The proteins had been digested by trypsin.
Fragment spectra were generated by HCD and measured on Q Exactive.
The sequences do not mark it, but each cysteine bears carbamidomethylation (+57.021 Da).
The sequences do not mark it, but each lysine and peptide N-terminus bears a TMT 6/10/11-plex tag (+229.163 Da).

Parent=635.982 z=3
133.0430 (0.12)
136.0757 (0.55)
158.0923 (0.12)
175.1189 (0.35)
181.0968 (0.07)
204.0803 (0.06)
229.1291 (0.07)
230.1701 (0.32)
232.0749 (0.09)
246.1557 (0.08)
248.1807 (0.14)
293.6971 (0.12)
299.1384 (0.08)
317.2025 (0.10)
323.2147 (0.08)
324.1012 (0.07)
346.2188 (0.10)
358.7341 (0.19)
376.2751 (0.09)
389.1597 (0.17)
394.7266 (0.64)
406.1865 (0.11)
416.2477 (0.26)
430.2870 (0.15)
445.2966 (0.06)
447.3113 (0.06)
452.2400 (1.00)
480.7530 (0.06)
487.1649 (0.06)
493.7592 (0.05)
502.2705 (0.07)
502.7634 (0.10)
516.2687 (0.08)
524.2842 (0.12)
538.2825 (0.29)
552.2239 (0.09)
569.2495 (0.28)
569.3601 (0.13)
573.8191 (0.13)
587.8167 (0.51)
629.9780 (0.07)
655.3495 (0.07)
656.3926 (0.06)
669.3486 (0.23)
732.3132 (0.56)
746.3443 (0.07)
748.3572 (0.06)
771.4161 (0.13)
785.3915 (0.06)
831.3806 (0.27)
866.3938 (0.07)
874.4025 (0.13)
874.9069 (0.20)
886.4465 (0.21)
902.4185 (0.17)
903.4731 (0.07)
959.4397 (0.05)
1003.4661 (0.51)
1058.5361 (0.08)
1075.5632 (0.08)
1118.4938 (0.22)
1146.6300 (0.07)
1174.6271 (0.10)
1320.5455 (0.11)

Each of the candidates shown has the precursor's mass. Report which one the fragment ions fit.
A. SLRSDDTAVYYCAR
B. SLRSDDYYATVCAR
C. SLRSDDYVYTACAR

A; SLRSDDTAVYYCAR. Ion types: b and y; matched: 22 for A, 12 for B and 12 for C.

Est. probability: 0.99
Assigned peaks:
m/z 175.1189: y(1)
m/z 246.1557: y(2)
m/z 406.1865: y(3)
m/z 569.2495: y(4)
m/z 732.3132: y(5)
m/z 831.3806: y(6)
m/z 902.4185: y(7)
m/z 1003.4661: y(8)
m/z 1118.4938: y(9)
m/z 1320.5455: y(11)
m/z 317.2025: b(1)
m/z 430.2870: b(2)
m/z 293.6971: b(3)^2
m/z 394.7266: b(5)^2
m/z 903.4731: b(6)
m/z 452.2400: b(6)^2
m/z 502.7634: b(7)^2
m/z 1075.5632: b(8)
m/z 538.2825: b(8)^2
m/z 1174.6271: b(9)
m/z 587.8167: b(9)^2
m/z 669.3486: b(10)^2
m/z 158.0923: y(1)-NH3
m/z 229.1291: y(2)-NH3
m/z 389.1597: y(3)-NH3
m/z 552.2239: y(4)-NH3
m/z 569.3601: b(3)-NH3
m/z 656.3926: b(4)-NH3
m/z 771.4161: b(5)-NH3
m/z 886.4465: b(6)-NH3
m/z 493.7592: b(7)-H2O^2
m/z 1058.5361: b(8)-NH3
m/z 1146.6300: a(9)
m/z 629.9780: precursor-H2O^3
m/z 204.0803: int. CA-CO
m/z 232.0749: int. CA
m/z 324.1012: int. YC
m/z 487.1649: int. YYC
m/z 133.0430: imm(C(cam))
m/z 136.0757: imm(Y)
m/z 230.1701: intact tag